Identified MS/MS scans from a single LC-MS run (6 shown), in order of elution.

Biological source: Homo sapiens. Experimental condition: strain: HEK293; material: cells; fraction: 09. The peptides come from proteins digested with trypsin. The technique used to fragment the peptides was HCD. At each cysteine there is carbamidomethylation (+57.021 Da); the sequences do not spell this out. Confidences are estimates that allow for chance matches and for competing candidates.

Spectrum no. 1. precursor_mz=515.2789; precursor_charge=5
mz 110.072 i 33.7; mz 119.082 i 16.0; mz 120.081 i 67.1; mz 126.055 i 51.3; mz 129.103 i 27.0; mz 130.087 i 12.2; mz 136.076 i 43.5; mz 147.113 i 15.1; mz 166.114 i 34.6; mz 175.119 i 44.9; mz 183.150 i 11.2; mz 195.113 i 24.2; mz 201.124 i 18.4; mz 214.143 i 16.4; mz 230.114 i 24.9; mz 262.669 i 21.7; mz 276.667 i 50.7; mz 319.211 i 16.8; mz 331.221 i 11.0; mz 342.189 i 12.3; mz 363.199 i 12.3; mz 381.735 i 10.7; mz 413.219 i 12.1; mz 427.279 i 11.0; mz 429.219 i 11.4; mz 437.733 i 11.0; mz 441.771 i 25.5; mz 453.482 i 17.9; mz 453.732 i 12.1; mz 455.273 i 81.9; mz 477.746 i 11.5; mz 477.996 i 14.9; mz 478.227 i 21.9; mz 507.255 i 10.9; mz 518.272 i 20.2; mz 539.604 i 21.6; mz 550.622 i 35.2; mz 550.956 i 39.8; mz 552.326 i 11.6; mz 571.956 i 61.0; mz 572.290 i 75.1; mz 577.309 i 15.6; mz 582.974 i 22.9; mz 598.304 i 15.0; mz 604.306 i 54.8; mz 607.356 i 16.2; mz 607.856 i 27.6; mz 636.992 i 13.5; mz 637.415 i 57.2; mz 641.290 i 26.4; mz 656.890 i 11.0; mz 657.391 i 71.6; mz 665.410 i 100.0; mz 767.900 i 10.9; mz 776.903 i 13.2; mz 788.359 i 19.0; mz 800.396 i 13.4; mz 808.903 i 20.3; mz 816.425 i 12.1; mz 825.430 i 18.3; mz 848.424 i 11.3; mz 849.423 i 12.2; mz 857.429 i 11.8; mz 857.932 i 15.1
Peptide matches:
1) ARNLPLPPPPPPRGGDLM[Oxidation]AYDRR: 0.90
Error: +3.4 ppm
Backbone bonds with an ion: 10 of 22
Source protein: Heterogeneous nuclear ribonucleoprotein K (HNRNPK, P61978)
Taxon: Homo sapiens
Neutral mass: 2571.358 Da
Matched peaks:
175.119 → y1 +R
331.221 → y2 +R
166.114 → y2^2
507.255 → y13^3
808.903 → y14^2 +P
539.604 → y14^3
857.429 → y15^2 +P
571.956 → y15^3
604.306 → y16^3 +P
342.189 → b3 +ARN
455.273 → b4 +L
552.326 → b5 +P
276.667 → b5^2
665.410 → b6 +L
381.735 → b7^2 +P
429.219 → y3-17
776.903 → y14-64^2
800.396 → y14-17^2
825.430 → y15-64^2
848.424 → y15-18^2
427.279 → a4
637.415 → a6
136.076 → imm. Y
572.290 → y15^3 13C
857.932 → y15^2 13C
Apparently also in the isolation window: HAVTVSYFYDSTR, 3+, precursor 515.92. Ions: y3 363.199, y4 478.227, y5 641.290, y6 788.359

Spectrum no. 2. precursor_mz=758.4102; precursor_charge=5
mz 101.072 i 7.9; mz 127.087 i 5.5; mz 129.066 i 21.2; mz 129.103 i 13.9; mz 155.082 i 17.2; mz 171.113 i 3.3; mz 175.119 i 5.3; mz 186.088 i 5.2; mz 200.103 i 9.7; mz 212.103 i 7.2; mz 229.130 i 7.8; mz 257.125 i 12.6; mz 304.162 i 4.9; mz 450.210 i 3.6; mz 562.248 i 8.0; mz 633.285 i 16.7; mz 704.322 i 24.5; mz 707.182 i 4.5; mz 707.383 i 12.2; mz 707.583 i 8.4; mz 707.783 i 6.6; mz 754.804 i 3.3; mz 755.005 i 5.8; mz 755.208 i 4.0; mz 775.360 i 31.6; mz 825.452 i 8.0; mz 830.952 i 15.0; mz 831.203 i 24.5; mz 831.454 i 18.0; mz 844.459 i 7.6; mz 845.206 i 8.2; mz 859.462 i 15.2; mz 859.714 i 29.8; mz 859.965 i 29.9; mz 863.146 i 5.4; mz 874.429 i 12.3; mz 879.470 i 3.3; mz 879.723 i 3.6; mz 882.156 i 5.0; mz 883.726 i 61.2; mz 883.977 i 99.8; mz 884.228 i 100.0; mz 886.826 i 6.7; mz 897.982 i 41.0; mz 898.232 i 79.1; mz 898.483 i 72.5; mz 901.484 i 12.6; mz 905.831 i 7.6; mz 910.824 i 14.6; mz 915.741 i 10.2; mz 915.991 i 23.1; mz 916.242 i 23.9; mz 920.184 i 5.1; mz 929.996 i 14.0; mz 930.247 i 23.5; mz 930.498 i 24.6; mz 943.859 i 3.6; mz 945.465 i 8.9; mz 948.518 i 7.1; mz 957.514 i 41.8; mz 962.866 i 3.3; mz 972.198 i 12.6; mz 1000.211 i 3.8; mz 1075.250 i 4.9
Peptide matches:
1) AGAGPGGPPQKPAPSSQRKPPARPSAAAAAIAVAAAEEER: 0.90
Error: +7.1 ppm
Backbone bonds with an ion: 16 of 39
Source protein: U3 small nucleolar RNA-associated protein 18 homolog (UTP18, Q9Y5J1)
Taxon: Homo sapiens
Neutral mass: 3787.015 Da
Matched peaks:
175.119 → y1 +R
304.162 → y2 +E
562.248 → y4 +EE
633.285 → y5 +A
704.322 → y6 +A
775.360 → y7 +A
874.429 → y8 +V
945.465 → y9 +A
901.484 → y27^3
957.514 → y29^3 +PA
1000.211 → y30^3 +K
1075.250 → y32^3 +PQ
129.066 → b2 +AG
200.103 → b3 +A
257.125 → b4 +G
910.824 → b30^3
948.518 → b31^3 +I
972.198 → b32^3 +A
450.210 → b7-18
101.072 → a2
229.130 → a4
754.804 → precursor-18^5
755.005 → precursor-17^5
186.088 → GAG internal
212.103 → GPG internal
755.208 → precursor-17^5 13C

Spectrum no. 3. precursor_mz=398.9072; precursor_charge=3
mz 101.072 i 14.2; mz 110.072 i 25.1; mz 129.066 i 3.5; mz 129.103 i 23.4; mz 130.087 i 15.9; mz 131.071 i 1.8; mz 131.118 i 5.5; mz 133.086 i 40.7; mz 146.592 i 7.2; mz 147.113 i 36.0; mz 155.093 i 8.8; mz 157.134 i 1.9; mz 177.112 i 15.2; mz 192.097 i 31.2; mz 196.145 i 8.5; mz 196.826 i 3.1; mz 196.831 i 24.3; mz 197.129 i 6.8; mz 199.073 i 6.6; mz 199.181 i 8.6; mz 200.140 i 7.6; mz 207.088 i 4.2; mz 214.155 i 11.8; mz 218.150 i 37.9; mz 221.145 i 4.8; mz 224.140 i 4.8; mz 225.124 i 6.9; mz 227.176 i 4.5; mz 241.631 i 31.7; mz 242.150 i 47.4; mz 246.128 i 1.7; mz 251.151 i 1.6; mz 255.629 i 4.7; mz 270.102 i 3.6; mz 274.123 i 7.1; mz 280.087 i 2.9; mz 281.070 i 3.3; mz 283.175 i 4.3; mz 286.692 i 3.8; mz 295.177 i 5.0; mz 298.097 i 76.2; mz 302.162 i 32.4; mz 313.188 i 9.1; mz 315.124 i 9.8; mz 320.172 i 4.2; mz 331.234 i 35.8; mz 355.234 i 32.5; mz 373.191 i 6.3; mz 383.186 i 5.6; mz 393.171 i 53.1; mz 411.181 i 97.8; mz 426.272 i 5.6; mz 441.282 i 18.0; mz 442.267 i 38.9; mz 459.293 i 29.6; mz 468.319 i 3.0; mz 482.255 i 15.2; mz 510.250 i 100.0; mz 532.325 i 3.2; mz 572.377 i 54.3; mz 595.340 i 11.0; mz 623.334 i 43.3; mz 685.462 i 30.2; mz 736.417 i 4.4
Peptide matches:
1) HCIVLLQIAK: 0.99
Error: +3.6 ppm
Backbone bonds with an ion: 8 of 9
Source protein: Oxysterol-binding protein-related protein 9 (OSBPL9, Q96SU4)
Taxon: Homo sapiens
Neutral mass: 1193.700 Da
Matched peaks:
147.113 → y1 +K
218.150 → y2 +A
331.234 → y3 +I
459.293 → y4 +Q
572.377 → y5 +L
286.692 → y5^2
685.462 → y6 +L
298.097 → b2 +HC
411.181 → b3 +I
510.250 → b4 +V
255.629 → b4^2
623.334 → b5 +L
736.417 → b6 +L
129.103 → y1-18
130.087 → y1-17
200.140 → y2-18
441.282 → y4-18
442.267 → y4-17
280.087 → b2-18
393.171 → b3-18
270.102 → a2
383.186 → a3
482.255 → a4
595.340 → a5
199.181 → LL-28 internal
214.155 → LQ-28 internal
227.176 → LL internal
242.150 → LQ internal
246.128 → CI-28 internal
274.123 → CI internal
313.188 → QIA internal
355.234 → LLQ internal
373.191 → CIV internal
426.272 → LQIA internal
468.319 → LLQI internal
101.072 → imm. Q
110.072 → imm. H

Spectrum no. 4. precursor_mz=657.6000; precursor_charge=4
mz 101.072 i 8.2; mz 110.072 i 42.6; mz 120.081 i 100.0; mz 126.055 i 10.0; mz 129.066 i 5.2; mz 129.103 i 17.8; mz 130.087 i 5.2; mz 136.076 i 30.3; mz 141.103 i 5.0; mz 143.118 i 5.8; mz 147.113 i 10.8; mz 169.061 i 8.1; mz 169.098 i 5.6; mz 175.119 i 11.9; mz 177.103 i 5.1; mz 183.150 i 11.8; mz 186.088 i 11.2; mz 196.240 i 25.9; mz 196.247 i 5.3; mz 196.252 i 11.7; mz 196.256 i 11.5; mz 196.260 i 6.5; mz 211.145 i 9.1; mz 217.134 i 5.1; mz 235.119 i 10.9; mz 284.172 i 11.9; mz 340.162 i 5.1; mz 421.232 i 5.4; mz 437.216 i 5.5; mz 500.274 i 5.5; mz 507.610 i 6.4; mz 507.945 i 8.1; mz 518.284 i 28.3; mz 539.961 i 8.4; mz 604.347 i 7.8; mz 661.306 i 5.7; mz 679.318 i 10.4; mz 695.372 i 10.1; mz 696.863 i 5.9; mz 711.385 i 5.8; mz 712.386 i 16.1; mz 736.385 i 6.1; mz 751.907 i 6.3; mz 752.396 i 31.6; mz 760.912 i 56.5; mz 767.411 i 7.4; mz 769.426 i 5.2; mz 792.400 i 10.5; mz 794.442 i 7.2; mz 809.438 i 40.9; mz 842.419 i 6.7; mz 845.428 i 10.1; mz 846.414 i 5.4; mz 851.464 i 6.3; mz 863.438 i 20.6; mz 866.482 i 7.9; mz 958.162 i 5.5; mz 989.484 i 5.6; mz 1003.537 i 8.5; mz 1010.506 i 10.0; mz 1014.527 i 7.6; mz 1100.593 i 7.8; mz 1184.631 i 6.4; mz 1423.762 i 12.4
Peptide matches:
1) GQGGPPGAGLAFPPPAAGLYVPHPHHK: 0.99
Error: +5.8 ppm
Backbone bonds with an ion: 16 of 26
Source protein: Serine/threonine-protein kinase LATS2 (LATS2, Q9NRM7)
Taxon: Homo sapiens
Neutral mass: 2626.371 Da
Matched peaks:
147.113 → y1 +K
284.172 → y2 +H
421.232 → y3 +H
518.284 → y4 +P
752.396 → y6 +PH
851.464 → y7 +V
1014.527 → y8 +Y
1184.631 → y10 +GL
1423.762 → y13 +PAA
712.386 → y13^2
760.912 → y14^2 +P
507.610 → y14^3
809.438 → y15^2 +P
539.961 → y15^3
1003.537 → y19^2
186.088 → b2 +GQ
679.318 → b9
792.400 → b10 +L
863.438 → b11 +A
1010.506 → b12 +F
129.103 → y1-18
130.087 → y1-17
500.274 → y4-18
169.061 → b2-17
661.306 → b9-18
845.428 → b11-18
846.414 → b11-17
129.066 → GA internal
141.103 → PA-28 internal
169.098 → PA internal
235.119 → PH internal
340.162 → QGGP internal
101.072 → imm. Q
110.072 → imm. H
120.081 → imm. F
136.076 → imm. Y
507.945 → y14^3 13C

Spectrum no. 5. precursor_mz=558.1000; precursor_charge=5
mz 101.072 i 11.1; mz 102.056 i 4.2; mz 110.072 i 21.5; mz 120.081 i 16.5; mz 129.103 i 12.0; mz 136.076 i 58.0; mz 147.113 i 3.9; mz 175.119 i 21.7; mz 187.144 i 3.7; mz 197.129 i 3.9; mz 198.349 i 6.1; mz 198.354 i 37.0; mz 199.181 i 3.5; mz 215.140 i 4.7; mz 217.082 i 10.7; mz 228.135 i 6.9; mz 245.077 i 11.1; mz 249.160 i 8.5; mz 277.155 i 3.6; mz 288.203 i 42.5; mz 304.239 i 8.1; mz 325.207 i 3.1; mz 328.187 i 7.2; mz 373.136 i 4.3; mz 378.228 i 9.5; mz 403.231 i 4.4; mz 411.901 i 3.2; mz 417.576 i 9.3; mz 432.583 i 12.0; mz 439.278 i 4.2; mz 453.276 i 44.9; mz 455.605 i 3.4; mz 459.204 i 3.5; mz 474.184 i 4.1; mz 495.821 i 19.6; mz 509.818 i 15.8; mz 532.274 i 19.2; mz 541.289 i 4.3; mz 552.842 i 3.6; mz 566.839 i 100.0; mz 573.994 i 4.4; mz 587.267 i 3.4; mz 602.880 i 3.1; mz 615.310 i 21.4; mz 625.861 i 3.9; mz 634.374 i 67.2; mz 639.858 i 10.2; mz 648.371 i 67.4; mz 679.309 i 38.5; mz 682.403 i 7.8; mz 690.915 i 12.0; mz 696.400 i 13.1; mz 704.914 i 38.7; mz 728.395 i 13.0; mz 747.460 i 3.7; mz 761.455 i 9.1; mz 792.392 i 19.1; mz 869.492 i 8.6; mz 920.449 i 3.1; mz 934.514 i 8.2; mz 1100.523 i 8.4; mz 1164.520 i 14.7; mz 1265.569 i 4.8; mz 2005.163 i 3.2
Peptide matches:
1) RRKPAPAQLNYLLTDEQIM[Oxidation]EDLR: 0.99
Error: +3.3 ppm
Backbone bonds with an ion: 15 of 22
Source protein: Sin3 histone deacetylase corepressor complex component SDS3 (SUDS3, Q9H7L9)
Taxon: Homo sapiens
Neutral mass: 2785.464 Da
Matched peaks:
175.119 → y1 +R
288.203 → y2 +L
403.231 → y3 +D
532.274 → y4 +E
679.309 → y5 +M[Oxidation]
792.392 → y6 +I
920.449 → y7 +Q
1164.520 → y9 +DE
1265.569 → y10 +T
453.276 → b8^2
509.818 → b9^2 +L
566.839 → b10^2 +N
378.228 → b10^3
648.371 → b11^2 +Y
432.583 → b11^3
704.914 → b12^2 +L
761.455 → b13^2 +L
869.492 → b15^2 +TD
615.310 → y5-64
728.395 → y6-64
1100.523 → y9-64
639.858 → b11-17^2
696.400 → b12-17^2
187.144 → LT-28 internal
197.129 → LT-18 internal
215.140 → LT internal
217.082 → TD internal
228.135 → LN internal
245.077 → DE internal
249.160 → YL-28 internal
277.155 → YL internal
373.136 → DEQ internal
474.184 → TDEQ internal
101.072 → imm. Q
102.056 → imm. E
136.076 → imm. Y

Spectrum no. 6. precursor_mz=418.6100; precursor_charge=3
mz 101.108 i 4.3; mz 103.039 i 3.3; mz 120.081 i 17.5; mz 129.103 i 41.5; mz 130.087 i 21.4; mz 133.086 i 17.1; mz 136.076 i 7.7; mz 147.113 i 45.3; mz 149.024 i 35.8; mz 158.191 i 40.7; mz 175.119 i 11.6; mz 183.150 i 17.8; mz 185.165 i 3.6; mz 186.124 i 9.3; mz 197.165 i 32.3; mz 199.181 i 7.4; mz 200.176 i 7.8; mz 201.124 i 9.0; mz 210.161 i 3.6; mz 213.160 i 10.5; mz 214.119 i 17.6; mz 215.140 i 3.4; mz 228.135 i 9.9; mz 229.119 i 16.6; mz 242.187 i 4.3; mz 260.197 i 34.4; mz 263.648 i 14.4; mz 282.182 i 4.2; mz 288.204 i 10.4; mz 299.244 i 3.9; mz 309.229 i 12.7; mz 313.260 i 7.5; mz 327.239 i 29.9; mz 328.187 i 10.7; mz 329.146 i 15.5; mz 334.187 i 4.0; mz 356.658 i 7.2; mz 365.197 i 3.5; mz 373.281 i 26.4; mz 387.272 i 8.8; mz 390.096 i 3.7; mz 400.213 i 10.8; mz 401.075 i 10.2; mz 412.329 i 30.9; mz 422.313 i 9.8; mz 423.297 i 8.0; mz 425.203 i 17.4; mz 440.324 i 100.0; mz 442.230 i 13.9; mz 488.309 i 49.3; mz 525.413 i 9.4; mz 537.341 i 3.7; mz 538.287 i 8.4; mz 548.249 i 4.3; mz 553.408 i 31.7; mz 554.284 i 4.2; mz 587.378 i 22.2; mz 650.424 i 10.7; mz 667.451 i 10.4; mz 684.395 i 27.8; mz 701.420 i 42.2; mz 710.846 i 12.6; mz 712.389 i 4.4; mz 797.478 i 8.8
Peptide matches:
1) KVVILNVDLLK: 0.90
Error: -2.9 ppm
Backbone bonds with an ion: 8 of 10
Source protein: Protein RRP5 homolog (PDCD11, Q14690)
Taxon: Homo sapiens
Neutral mass: 1252.808 Da
Matched peaks:
147.113 → y1 +K
260.197 → y2 +L
373.281 → y3 +L
488.309 → y4 +D
587.378 → y5 +V
701.420 → y6 +N
327.239 → b3 +KVV
440.324 → b4 +I
553.408 → b5 +L
667.451 → b6 +N
129.103 → y1-18
130.087 → y1-17
242.187 → y2-18
684.395 → y6-17
797.478 → y7-17
210.161 → b2-18
309.229 → b3-18
422.313 → b4-18
423.297 → b4-17
650.424 → b6-17
101.108 → a1
200.176 → a2
299.244 → a3
412.329 → a4
525.413 → a5
185.165 → VI-28 internal
186.124 → NV-28 internal
201.124 → DL-28 internal
213.160 → VI internal
214.119 → NV internal
228.135 → LN internal
229.119 → DL internal
328.187 → VDL internal
329.146 → NVD internal
442.230 → LNVD internal